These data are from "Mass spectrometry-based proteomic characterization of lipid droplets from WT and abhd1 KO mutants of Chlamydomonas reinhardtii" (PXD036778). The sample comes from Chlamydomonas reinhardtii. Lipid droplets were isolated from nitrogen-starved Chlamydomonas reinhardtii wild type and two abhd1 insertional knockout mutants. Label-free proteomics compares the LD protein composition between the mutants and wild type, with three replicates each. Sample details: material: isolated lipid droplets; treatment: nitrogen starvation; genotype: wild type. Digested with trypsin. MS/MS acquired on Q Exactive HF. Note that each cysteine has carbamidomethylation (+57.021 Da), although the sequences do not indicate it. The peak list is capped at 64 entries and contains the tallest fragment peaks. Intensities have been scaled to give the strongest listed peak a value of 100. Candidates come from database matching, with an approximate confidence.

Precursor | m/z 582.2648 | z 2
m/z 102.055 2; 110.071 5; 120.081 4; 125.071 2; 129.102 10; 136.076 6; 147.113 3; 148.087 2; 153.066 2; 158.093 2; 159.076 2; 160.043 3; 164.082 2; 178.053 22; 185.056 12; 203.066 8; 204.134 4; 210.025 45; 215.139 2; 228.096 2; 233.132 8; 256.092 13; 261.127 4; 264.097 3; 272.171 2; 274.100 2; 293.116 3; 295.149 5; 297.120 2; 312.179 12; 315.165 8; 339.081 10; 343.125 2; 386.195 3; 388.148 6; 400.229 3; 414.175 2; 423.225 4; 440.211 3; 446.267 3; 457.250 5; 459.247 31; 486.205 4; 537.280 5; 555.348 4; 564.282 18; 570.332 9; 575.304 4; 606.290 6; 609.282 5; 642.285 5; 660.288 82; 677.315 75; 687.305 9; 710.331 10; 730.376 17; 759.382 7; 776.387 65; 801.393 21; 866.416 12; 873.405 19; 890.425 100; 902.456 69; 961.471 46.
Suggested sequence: DSANVW(+31.99)FHR
ID confidence: probable
Molecular formula: C51H70N16O16; Calculated mass: 1162.5156 Da; Precursor mass error: -0.4 ppm; Cleavages seen: 6 of 8; Precursor neutral mass: 1162.515 Da; Residues whose order the peaks leave open: D1-S2, H8-R9
Explained peaks: {"y2": 312.18, "y3": 459.25, "y4": 677.32, "y5": 776.39, "y6": 890.43, "y7": 961.47, "b2": 203.07, "b3": 274.10, "b4": 388.15, "y1-NH3": 158.09, "y2-NH3": 295.15, "y4-NH3": 660.29, "y6-NH3": 873.41, "b2-H2O": 185.06, "b3-H2O": 256.09, "b8-H2O^2+": 486.21, "int. SA": 159.08, "imm(H)": 110.07, "imm(F)": 120.08}